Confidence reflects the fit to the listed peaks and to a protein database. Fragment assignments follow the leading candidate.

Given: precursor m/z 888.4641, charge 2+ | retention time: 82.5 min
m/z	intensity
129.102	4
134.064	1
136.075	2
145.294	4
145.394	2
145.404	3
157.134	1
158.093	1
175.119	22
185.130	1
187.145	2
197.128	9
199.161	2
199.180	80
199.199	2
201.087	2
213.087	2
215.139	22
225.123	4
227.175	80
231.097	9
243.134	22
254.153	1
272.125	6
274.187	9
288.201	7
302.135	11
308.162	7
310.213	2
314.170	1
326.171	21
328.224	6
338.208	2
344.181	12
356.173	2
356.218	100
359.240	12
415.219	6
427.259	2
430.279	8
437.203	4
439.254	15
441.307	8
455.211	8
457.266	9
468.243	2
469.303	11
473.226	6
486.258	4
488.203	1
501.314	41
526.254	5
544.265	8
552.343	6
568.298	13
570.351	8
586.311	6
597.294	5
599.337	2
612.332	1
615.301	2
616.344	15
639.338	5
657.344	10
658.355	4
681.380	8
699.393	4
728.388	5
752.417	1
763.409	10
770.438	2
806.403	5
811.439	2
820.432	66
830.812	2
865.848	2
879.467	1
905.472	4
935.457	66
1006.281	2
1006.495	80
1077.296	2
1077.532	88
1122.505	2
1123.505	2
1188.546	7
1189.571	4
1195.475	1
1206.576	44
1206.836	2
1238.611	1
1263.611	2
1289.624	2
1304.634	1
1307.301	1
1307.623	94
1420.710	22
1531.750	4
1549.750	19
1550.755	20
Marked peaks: y1 +R = 175.12, y2 +L = 288.20, y3 +A = 359.24, y4 +A = 430.28, y5 +A = 501.31, y6 +D = 616.34, y7 +F = 763.41, y8 +G = 820.43, y9 +D = 935.46, y10 +A = 1006.50, y11 +A = 1077.53, y12 +E = 1206.58, y13 +T = 1307.62, y14 +I = 1420.71, y15 +E = 1549.75, b2 +LI = 227.18, b3 +E = 356.22, b4 +I = 469.30, b5 +T = 570.35, b6 +E = 699.39, y1-NH3 = 158.09, y13-H2O = 1289.62, y15-H2O = 1531.75, b3-H2O = 338.21, b5-H2O = 552.34, b6-H2O = 681.38, b7-H2O = 752.42, a2 = 199.18, a3 = 328.22, a4 = 441.31, int. AL-CO = 157.13, int. AL = 185.13, int. IT-CO = 187.15, int. IT-H2O = 197.13, int. EA = 201.09, int. TE-H2O = 213.09, int. IT = 215.14, int. IE-H2O = 225.12, int. TE = 231.10, int. IE = 243.13, int. EAA = 272.13, int. TEA = 302.14, int. EIT-H2O = 326.17, int. EIT = 344.18, int. ITEA = 415.22, int. IEIT = 457.27, int. EITE = 473.23, y15+i = 1550.76
Putative IDs:
  LIEITEAADGFDAAALR, 99%
Elemental formula: C78H126N20O27
Theoretical neutral mass: 1774.9101 Da
Mass error: +2.0 ppm
Intensity explained: 85%
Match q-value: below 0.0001
Protein: Cell division protein FtsX (Pden_2016, A1B3L4)
Location: 137-153
Measured neutral mass: 1774.914 Da

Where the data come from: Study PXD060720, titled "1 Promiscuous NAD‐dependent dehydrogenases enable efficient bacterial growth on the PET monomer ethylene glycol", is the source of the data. Source organism: Paracoccus denitrificans SD1. Sample conditions: material: cells. Protein digestion was performed with trypsin. The spectra come from Orbitrap Exploris 480, and fragmentation was by HCD.